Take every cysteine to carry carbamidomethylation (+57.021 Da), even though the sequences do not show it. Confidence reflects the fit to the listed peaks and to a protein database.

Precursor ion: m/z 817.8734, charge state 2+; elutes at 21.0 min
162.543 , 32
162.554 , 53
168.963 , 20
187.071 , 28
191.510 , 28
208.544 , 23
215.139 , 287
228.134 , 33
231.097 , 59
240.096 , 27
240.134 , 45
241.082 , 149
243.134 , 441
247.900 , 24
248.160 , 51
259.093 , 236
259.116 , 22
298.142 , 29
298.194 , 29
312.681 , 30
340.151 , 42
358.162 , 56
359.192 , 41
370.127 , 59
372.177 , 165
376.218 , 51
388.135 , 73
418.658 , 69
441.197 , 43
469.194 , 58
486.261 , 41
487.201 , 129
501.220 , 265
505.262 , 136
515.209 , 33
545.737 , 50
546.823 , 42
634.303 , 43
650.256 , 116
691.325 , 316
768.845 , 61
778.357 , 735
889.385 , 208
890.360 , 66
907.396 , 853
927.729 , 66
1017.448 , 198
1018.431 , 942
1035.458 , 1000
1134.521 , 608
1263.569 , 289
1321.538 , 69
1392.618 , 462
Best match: IEEEVQQ[Deamidated]SGEEQTK (confidence 99%)
Calculated mass: 1633.7319 Da
Precursor error: +0.2 ppm
Explained intensity: 88%
Cleavages seen: 11 of 13
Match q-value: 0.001
Precursor neutral mass: 1633.732 Da
Order not shown by the fragments: I1-E2, T13-K14
Labelled peaks:
187.071,GE internal
215.139,a2
228.134,VQ internal
231.097,EE-CO internal
241.082,EE-H2O internal
243.134,b2
248.160,y2
259.093,EE internal
340.151,EEV-H2O internal
358.162,EEV internal
359.192,y3-NH3
370.127,EEE-H2O internal
372.177,b3
376.218,y3
388.135,EEE internal
487.201,EEEV internal
501.220,b4
505.262,y4
634.303,y5
691.325,y6
778.357,y7
889.385,y8-H2O
907.396,y8
1017.448,y9-H2O
1018.431,y9-NH3
1035.458,y9
1134.521,y10
1263.569,y11
1392.618,y12

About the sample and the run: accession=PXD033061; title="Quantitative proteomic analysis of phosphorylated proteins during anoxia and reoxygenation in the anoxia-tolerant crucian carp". Source organism: Carassius carassius. Experimental condition: material: brain; extract: phosphopeptides (TiO2 enrichment). Proteolytic enzyme: trypsin. Mass spectrometer used: Q Exactive.